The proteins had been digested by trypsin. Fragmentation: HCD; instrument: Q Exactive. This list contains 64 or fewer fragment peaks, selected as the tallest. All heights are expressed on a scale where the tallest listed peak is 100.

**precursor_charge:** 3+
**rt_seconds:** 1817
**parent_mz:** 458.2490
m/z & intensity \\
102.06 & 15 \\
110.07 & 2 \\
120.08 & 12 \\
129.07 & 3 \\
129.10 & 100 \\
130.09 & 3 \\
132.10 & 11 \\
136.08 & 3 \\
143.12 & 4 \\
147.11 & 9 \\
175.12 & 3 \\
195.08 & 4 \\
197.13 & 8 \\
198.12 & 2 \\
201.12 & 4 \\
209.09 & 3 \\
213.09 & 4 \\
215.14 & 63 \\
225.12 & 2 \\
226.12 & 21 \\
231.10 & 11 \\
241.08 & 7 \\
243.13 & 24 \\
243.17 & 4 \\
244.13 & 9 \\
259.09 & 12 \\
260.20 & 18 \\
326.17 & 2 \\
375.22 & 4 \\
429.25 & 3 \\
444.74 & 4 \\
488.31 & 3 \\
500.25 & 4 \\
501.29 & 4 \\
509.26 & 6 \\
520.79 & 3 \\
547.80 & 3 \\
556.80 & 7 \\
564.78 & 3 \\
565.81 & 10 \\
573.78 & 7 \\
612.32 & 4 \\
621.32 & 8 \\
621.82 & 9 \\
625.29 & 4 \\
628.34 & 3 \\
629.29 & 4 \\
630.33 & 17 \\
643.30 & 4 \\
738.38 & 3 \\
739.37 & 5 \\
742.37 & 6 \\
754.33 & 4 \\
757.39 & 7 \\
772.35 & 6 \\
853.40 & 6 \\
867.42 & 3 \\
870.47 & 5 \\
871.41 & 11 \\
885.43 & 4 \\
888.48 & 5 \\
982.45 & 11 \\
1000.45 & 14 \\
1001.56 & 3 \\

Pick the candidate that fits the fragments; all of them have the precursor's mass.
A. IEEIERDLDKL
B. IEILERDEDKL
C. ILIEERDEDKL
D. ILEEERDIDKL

Answer A: IEEIERDLDKL.

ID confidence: 0.99
Interpreted peaks:
102.06  imm. E
132.10  y1
215.14  a2
225.12  b2-H2O
243.13  b2
243.17  y2-NH3
260.20  y2
375.22  y3
444.74  y7^2
488.31  y4
501.29  y8^2
556.80  y9-H2O^2
565.81  y9^2
612.32  b10-H2O^2
621.32  b10^2
621.82  b10^2 13C
630.33  y10^2
867.42  b7-H2O
870.47  y7-H2O
885.43  b7
888.48  y7
1001.56  y8